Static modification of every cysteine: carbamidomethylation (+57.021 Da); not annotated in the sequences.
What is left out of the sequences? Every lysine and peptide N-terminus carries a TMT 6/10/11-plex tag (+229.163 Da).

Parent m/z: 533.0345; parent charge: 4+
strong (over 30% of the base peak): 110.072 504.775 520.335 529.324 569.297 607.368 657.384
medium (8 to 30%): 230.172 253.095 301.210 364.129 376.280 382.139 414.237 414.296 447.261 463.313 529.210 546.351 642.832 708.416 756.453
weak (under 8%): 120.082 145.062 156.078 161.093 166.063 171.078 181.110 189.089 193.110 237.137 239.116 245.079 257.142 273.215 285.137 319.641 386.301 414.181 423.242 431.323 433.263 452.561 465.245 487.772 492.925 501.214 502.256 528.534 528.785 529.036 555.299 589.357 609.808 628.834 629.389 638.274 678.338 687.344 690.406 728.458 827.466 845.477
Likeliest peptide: AIDQVHDEFHTSGSK
Match confidence: 99%
Calculated mass: 2128.0955 Da
Error: +6.3 ppm
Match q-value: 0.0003
Measured neutral mass: 2128.109 Da
Matched peaks:
110.072: imm H
120.082: imm F
145.062: int SG
161.093: int TS-CO
171.078: int TS-H2O
189.089: int TS
230.172: whole tag
237.137: int VH
239.116: int HT
245.079: int DE
253.095: int HD
257.142: int FH-CO
273.215: a1
285.137: int FH
301.210: b1
364.129: int HDE-H2O
376.280: y1
382.139: int HDE
386.301: a2
414.181: int EFH
414.237: y6-H2O^2
414.296: b2
423.242: y6^2
447.261: b6^2
463.313: y2
487.772: y7-H2O^2
504.775: b7^2
520.335: y3
528.534: p-H2O^4
528.785: p-NH3^4
529.036: p-NH3^4+i
529.210: int HDEF
529.324: b3
569.297: b8^2
589.357: y4-H2O
607.368: y4
609.808: y9-H2O^2
629.389: a4
642.832: b9^2
657.384: b4
678.338: y10-H2O^2
687.344: y10^2
690.406: y5-H2O
708.416: y5
728.458: a5
756.453: b5
827.466: y6-H2O
845.477: y6

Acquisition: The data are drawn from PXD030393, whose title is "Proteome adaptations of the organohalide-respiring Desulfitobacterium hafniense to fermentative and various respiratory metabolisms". The sample derives from Desulfitobacterium hafniense DCB-2. Recorded for this sample: strain: DCB-2; material: cells; extract: OFF-Gel peptide fraction; fraction: 05. Enzyme used for proteolysis: trypsin. The peptide ions were fragmented by HCD; the mass spectrometer was Orbitrap Fusion Lumos.